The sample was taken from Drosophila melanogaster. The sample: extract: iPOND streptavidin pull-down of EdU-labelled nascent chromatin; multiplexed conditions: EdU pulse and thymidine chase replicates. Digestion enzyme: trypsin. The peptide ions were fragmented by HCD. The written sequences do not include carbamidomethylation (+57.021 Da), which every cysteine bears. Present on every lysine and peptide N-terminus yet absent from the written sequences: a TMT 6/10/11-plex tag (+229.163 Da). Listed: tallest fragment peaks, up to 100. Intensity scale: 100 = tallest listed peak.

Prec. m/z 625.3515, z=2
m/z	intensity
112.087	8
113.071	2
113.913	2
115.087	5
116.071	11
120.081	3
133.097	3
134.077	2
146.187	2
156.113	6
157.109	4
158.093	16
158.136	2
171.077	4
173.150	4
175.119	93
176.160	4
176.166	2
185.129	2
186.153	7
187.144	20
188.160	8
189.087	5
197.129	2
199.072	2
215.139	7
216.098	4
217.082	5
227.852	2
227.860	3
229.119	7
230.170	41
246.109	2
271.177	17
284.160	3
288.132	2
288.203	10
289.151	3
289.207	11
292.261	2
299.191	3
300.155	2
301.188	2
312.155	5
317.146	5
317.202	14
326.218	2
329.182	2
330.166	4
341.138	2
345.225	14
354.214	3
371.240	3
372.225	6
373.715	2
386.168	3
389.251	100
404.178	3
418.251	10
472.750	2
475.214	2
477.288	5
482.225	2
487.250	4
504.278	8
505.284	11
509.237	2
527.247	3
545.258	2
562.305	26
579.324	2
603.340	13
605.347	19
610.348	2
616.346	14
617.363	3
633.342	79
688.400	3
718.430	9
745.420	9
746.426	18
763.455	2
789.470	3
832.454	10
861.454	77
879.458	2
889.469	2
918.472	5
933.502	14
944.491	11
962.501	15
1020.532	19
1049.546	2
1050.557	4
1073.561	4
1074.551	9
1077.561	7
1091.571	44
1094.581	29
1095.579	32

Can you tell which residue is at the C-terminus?
Arginine, i.e. R.

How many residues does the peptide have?
10 residues in total.

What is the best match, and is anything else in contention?
1) STSGAIDTLR [99%]

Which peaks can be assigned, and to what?
imm(R-NH3)	112.09
y(1)-H2O	157.11
y(1)-NH3	158.09
int. TS-H2O	171.08
y(1)	175.12
int. AI	185.13
int. TL-CO	187.14
int. TS	189.09
int. TL-H2O	197.13
int. DT-H2O	199.07
int. TL	215.14
int. SGA	216.10
int. DT	217.08
int. ID	229.12
tag ion	230.17
int. TSG	246.11
y(2)-NH3	271.18
y(2)	288.20
a(1)	289.21
int. AID	300.16
int. IDT-H2O	312.16
int. TSGA	317.15
b(1)	317.20
int. SGAI	329.18
int. IDT	330.17
y(3)-H2O	371.24
y(3)-NH3	372.23
y(3)	389.25
b(2)	418.25
a(3)	477.29
y(4)-NH3	487.25
y(4)	504.28
b(3)	505.28
b(4)	562.31
a(5)	605.35
parent-H2O(2+)	616.35
y(5)	617.36
b(5)	633.34
y(6)	688.40
a(6)	718.43
y(7)	745.42
b(6)	746.43
y(8)	832.45
b(7)	861.45
y(9)	933.50
b(8)-H2O	944.49
b(8)	962.50

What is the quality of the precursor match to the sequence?
The mass error is +0.6 ppm, as the calculated m/z is 625.3511.

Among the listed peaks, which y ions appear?
y1, y2, y3, y4, y5, y6, y7, y8 and y9.

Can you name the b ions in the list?
b1, b2, b3, b4, b5, b6, b7 and b8.